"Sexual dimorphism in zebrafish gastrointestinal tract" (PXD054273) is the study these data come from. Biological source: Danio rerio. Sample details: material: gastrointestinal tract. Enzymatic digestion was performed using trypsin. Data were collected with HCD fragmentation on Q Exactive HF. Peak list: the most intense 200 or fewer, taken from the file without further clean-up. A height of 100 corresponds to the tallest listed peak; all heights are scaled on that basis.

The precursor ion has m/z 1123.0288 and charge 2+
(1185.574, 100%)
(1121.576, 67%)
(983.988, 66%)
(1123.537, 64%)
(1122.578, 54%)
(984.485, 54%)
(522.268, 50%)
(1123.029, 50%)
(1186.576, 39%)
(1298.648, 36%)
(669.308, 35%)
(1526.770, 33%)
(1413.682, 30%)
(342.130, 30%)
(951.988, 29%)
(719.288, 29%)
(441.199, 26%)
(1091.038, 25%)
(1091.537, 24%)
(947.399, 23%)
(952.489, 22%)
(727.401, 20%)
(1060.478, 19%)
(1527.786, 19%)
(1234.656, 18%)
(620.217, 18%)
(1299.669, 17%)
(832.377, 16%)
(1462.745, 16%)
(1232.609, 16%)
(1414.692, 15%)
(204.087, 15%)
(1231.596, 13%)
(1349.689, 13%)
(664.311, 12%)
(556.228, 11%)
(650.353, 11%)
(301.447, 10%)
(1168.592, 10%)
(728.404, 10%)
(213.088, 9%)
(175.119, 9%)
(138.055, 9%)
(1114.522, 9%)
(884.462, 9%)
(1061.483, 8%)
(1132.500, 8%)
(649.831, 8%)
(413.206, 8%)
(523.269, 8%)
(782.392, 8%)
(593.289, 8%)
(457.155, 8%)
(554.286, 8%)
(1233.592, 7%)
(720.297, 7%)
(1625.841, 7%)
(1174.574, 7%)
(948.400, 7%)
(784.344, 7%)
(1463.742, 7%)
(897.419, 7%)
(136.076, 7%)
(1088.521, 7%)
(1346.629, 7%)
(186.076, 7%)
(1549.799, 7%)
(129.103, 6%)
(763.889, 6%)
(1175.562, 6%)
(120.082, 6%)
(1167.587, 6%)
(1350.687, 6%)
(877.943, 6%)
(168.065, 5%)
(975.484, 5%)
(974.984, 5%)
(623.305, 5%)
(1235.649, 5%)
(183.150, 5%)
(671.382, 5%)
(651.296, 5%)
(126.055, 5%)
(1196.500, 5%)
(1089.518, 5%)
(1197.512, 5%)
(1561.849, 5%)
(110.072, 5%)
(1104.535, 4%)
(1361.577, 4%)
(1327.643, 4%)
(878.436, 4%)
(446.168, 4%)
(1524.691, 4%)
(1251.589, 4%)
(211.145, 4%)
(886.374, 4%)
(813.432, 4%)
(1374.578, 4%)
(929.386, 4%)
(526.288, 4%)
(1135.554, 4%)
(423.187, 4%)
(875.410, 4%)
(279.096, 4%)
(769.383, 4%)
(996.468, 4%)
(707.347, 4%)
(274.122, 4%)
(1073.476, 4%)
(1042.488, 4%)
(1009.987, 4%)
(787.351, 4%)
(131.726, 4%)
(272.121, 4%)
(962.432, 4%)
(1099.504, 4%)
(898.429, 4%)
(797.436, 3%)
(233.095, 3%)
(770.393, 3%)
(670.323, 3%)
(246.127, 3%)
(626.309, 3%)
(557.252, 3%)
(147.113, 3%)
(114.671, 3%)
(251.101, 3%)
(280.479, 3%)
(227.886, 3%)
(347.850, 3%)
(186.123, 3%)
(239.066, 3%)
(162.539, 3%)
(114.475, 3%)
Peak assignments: 175.12 -> y(1) +R, 522.27 -> y(4) +PSY, 797.44 -> y(6) +FK, 884.46 -> y(7) +S, 1088.52 -> y(9) +GM(ox), 1185.57 -> y(10) +P, 593.29 -> y(10)^2, 1298.65 -> y(11) +L, 649.83 -> y(11)^2, 1413.68 -> y(12) +D, 707.35 -> y(12)^2, 1526.77 -> y(13) +L, 763.89 -> y(13)^2, 1625.84 -> y(14) +V, 877.94 -> y(15)^2 +E, 983.99 -> y(17)^2 +PD, 279.10 -> b(2) +YD, 620.22 -> b(5) +PDE, 719.29 -> b(6) +V, 832.38 -> b(7) +L, 947.40 -> b(8) +D, 1060.48 -> b(9) +L, 1121.58 -> y(10)-CH4SO, 1234.66 -> y(11)-CH4SO, 1349.69 -> y(12)-CH4SO, 951.99 -> y(17)-CH4SO^2, 974.98 -> y(17)-H2O^2, 929.39 -> b(8)-H2O, 251.10 -> a(2), 1114.52 -> parent-NH3^2, 1123.03 -> parent^2, 183.15 -> int(LP-CO), 211.15 -> int(LP), 213.09 -> int(DP), 342.13 -> int(PDE), 441.20 -> int(PDEV), 457.16 -> int(DPDE), 554.29 -> int(PDEVL), 664.31 -> int(PGM(ox)SFK), 669.31 -> int(PDEVLD), 120.08 -> imm(F), 136.08 -> imm(Y), 523.27 -> y(4) isotope, 720.30 -> b(6) isotope, 948.40 -> b(8) isotope, 952.49 -> y(17)-CH4SO^2 isotope, 975.48 -> y(17)-H2O^2 isotope, 984.49 -> y(17)^2 isotope, 1061.48 -> b(9) isotope, 1089.52 -> y(9) isotope, 1122.58 -> y(10)-CH4SO isotope, 1123.54 -> parent^2 isotope, 1186.58 -> y(10) isotope, 1235.65 -> y(11)-CH4SO isotope, 1350.69 -> y(12)-CH4SO isotope, 1414.69 -> y(12) isotope
Top candidate: YDPDEVLDLPGM(ox)SFKPSYR
Posterior probability: 95%
Molecular formula: C101H149N23O33S
Calculated monoisotopic mass: 2244.0409 Da
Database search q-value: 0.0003
Measured neutral mass: 2244.043 Da
Stretches of unproven order: Y1-D2, P3-D4, G11-M12, F14-K15, P16-Y18